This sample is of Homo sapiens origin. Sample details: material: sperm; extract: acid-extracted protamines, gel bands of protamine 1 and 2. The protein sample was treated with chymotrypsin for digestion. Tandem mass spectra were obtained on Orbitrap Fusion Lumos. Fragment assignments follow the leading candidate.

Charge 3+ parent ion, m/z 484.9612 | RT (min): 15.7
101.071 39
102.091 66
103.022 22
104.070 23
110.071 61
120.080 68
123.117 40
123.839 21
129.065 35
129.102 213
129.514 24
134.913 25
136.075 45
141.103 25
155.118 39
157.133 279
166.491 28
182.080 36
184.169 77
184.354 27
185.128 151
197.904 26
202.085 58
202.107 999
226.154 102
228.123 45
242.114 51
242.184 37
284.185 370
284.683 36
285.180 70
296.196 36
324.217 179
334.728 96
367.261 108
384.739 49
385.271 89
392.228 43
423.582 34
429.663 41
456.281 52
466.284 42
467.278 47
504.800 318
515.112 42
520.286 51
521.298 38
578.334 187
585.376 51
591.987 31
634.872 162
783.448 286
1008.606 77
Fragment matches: 783.45: y7, 392.23: y7²⁺, 456.28: y8²⁺, 1008.61: y9, 504.80: y9²⁺, 578.33: y10²⁺, 634.87: y11²⁺, 185.13: b2, 129.10: y1-H2O, 157.13: a2, 101.07: Q immonium, 120.08: F immonium
Proposed peptide: ALLFPKPQRPGTK
Reliability: 90%
Modified residues: none; Elemental formula: C68H113N19O16; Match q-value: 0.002; Protein: Cylicin-2 (CYLC2, Q14093); Position in protein: 34-46; Protein's organism: Homo sapiens; Measured neutral mass: 1451.862 Da; Cleavage: one end was not made by the enzyme; Order not fixed by the main ion series: A1-L2, P7-K13